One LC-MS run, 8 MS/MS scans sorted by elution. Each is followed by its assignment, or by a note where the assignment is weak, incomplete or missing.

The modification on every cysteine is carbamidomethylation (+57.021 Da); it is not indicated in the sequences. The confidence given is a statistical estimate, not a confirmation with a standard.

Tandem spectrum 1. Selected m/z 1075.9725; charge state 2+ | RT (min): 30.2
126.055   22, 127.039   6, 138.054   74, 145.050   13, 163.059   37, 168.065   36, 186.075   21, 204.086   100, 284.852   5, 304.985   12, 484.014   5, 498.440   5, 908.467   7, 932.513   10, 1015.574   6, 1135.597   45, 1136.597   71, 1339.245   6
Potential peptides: none found

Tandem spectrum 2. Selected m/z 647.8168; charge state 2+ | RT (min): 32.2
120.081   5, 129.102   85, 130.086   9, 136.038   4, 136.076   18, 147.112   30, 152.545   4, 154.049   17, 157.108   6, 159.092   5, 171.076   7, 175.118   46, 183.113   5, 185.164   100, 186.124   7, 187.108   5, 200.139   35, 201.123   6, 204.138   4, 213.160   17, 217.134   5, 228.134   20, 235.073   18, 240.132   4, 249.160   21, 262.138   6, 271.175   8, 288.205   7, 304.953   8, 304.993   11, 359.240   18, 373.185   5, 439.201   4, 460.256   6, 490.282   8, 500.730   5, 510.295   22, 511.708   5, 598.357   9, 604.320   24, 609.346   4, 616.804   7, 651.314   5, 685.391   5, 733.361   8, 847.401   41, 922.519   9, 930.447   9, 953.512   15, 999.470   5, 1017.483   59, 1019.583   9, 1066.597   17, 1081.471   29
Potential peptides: no reliable match

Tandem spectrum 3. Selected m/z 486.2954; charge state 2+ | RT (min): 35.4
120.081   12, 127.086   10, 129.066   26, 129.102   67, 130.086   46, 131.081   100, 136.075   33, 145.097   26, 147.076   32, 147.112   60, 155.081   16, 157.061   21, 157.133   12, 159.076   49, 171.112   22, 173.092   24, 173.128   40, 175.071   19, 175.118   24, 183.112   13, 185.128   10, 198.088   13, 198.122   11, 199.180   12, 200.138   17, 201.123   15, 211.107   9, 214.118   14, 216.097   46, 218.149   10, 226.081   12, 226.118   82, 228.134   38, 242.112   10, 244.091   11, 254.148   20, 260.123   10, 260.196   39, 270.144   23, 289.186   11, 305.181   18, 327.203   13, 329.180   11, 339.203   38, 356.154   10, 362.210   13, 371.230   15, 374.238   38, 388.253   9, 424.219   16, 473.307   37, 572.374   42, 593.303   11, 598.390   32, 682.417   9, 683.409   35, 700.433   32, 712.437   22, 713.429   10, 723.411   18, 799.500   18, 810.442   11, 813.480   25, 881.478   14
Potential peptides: {"QLKEVNIK": "75%", "EINKVVAAK": "10%"}
Different peptides fit this precursor.
Fragment matches, taking the likeliest candidate: 129.10 is y(1)-H2O; 147.11 is y(1); 130.09 is y(1)-NH3; 260.20 is y(2); 374.24 is y(3); 473.31 is y(4); 712.44 is y(6)-H2O; 713.43 is y(6)-NH3
Likely also present: SSSSLLASPSHIAAK (3+, m/z 485.93): 175.07 is b(2); 218.15 is y(2); 289.19 is y(3); 723.41 is y(7); 810.44 is y(8); 881.48 is y(9)

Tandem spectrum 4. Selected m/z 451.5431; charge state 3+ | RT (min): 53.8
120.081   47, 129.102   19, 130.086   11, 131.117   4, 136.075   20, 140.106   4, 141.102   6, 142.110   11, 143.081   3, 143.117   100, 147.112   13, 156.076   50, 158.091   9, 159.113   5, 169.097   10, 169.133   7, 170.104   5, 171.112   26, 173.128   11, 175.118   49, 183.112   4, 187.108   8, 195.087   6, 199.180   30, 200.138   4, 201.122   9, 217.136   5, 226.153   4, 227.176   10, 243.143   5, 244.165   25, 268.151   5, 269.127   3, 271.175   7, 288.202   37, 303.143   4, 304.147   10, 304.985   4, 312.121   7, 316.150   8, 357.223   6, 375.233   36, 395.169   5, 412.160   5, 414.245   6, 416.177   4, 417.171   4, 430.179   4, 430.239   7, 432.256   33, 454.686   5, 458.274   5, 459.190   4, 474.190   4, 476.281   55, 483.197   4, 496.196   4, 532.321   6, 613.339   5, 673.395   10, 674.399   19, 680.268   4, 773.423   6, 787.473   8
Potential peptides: no reliable match

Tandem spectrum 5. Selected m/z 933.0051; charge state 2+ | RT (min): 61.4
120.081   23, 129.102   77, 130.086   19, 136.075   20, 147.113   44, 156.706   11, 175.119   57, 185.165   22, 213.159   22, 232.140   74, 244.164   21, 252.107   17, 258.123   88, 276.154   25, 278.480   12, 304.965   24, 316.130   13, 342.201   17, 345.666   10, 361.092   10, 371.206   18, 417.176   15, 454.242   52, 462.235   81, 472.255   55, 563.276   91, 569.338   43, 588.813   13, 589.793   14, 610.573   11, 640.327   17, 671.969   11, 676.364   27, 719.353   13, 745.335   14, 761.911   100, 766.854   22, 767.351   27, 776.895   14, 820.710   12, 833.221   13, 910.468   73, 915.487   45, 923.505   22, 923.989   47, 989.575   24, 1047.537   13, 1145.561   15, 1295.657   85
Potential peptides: no peptide assigned

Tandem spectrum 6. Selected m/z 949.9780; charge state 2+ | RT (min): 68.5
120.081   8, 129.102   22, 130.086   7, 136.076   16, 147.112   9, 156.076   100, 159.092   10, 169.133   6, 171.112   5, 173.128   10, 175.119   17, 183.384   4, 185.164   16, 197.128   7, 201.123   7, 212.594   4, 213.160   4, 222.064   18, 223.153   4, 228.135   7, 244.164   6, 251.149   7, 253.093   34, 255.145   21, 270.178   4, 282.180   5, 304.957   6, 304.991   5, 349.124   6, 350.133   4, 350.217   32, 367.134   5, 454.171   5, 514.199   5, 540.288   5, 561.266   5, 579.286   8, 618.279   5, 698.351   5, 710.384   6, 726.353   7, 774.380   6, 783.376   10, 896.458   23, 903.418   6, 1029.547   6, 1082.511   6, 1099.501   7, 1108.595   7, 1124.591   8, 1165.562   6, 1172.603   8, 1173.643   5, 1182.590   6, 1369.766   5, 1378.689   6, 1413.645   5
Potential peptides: unknown

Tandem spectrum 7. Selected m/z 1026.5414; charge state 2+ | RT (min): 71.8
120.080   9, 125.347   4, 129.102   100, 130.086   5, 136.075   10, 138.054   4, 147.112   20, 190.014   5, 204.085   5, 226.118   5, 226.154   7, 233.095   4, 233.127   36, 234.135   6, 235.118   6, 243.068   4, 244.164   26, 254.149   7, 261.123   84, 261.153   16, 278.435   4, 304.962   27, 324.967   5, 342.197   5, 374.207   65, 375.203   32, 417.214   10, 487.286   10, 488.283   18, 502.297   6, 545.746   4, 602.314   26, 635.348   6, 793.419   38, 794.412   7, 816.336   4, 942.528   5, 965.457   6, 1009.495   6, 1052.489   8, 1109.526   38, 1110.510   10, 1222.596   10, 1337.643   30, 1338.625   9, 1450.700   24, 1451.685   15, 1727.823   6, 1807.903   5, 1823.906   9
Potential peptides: unidentified

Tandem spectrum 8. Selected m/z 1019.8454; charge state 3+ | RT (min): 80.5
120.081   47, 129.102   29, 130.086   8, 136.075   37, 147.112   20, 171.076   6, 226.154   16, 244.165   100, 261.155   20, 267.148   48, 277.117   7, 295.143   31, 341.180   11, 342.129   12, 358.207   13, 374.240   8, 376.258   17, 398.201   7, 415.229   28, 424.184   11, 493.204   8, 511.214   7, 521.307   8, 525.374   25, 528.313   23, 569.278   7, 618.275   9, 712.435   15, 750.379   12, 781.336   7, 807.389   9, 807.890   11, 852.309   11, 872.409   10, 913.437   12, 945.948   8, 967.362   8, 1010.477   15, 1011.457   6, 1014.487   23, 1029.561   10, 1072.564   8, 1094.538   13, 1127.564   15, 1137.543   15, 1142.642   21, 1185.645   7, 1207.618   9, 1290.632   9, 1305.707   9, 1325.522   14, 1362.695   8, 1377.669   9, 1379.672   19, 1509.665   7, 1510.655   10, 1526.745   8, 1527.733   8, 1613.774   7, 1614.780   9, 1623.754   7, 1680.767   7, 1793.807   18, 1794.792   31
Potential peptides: none found

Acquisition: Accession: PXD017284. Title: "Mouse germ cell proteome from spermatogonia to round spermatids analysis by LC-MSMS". The sample material stems from Mus musculus. Sample conditions: material: male germ cells; fraction: fraction 4. Protease for the digest: trypsin. Spectra from Q Exactive HF, fragmentation method HCD.